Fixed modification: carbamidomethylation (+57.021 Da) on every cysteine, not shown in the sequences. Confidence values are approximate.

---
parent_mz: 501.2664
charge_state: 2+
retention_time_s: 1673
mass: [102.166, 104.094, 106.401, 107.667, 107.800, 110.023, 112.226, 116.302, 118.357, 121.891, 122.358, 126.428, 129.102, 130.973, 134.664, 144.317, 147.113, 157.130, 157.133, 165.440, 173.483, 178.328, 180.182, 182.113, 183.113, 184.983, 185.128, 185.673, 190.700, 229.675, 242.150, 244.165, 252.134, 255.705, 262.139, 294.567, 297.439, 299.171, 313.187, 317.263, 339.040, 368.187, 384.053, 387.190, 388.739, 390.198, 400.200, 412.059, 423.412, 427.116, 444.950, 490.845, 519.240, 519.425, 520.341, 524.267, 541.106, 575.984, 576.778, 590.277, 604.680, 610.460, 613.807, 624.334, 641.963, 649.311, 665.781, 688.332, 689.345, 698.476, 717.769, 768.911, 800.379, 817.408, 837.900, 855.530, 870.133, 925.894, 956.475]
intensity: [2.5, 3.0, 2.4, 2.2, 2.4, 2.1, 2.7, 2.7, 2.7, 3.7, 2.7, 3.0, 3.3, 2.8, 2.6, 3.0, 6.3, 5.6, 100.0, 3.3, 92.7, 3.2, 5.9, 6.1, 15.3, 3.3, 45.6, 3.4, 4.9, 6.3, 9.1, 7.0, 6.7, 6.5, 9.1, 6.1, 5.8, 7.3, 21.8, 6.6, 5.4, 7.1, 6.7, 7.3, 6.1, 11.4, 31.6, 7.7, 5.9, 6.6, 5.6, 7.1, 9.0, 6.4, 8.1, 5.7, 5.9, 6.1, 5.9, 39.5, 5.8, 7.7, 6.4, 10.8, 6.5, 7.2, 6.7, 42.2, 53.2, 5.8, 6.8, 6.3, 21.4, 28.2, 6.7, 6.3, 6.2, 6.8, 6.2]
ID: ALQVAEQDK (0.99)
Modifications: none; Formula: C42H72N12O16; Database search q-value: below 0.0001; Protein: Galactokinase (CHLRE_17g732300v5, A0A2K3CR25); Residues: 362-370; Neutral mass: 1000.518 Da; Order not fixed by the main ion series: A1-L2
Peak labels: y1 = 147.113 | y2 = 262.139 | y3 = 390.198 | y4 = 519.240 | y5 = 590.277 | y6 = 689.345 | y7 = 817.408 | b2 = 185.128 | b3 = 313.187 | y1-H2O = 129.102 | y7-NH3 = 800.379 | y7-H2O²⁺ = 400.200 | a2 = 157.133 | internal LQ = 242.150 | internal QVA = 299.171

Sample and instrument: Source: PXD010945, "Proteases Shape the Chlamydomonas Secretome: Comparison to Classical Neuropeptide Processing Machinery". This sample is of Chlamydomonas reinhardtii origin. Recorded for this sample: material: soluble secretome of mating gametes; extract: SDS-PAGE gel slice, tryptic digest. Proteins were cut into peptides with trypsin. MS/MS on Orbitrap Fusion, fragmentation by HCD.